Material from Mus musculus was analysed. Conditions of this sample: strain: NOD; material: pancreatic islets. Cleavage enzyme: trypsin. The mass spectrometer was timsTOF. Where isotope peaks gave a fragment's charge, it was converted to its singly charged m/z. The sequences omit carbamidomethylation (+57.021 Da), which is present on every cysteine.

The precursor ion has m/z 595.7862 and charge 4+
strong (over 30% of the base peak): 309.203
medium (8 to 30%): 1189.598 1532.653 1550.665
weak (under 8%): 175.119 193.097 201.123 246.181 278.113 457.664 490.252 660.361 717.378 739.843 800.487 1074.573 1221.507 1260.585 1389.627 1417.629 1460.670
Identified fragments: y2 +VK = 246.181 | y4 +ED = 490.252 | y6 +GL = 660.361 | y7 +G = 717.378 | b13 = 1550.665 | b12-H2O = 1417.629 | b13-H2O = 1532.653
Match: ETVVEVPQVTWEDIGGLEDVK and a calcium ion in place of two protons (+37.947 Da), position not fixed by the fragments (0.40)